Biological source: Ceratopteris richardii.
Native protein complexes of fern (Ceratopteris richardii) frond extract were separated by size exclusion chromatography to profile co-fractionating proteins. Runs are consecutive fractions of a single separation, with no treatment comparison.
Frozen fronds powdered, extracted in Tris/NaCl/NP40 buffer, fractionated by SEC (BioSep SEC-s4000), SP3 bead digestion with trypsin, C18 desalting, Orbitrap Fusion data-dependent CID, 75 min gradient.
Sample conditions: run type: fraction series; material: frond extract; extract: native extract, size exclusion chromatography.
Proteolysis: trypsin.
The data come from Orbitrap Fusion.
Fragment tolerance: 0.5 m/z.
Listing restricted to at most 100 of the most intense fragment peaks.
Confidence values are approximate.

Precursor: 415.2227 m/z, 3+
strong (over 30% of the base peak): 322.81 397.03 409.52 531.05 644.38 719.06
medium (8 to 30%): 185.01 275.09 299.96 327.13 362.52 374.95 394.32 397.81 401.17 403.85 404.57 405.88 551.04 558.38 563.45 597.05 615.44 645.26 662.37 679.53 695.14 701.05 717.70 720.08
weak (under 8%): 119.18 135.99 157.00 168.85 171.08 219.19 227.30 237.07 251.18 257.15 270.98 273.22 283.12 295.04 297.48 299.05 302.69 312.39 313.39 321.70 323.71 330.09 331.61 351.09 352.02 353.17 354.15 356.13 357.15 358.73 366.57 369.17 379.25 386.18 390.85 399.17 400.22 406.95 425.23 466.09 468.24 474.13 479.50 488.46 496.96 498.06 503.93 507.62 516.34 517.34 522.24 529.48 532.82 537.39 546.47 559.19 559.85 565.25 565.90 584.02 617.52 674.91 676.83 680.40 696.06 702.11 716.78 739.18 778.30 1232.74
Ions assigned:
* 778.30 = y6
* 558.38 = y9(2+)
* 404.57 = b7(2+)
* 662.37 = y5-NH3 or b6-NH3
* 679.53 = b6 or y5
* 409.52 = prec-H2O(3+)
Assignment: KTVHVNENFR, highly likely
Matched intensity: 14% | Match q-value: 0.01 | Protein: Thylakoid lumenal protein TL20.3, chloroplastic (KP509_20G040100, A0A8T2SHX8) | Species: Ceratopteris richardii | Neutral mass: 1242.646 Da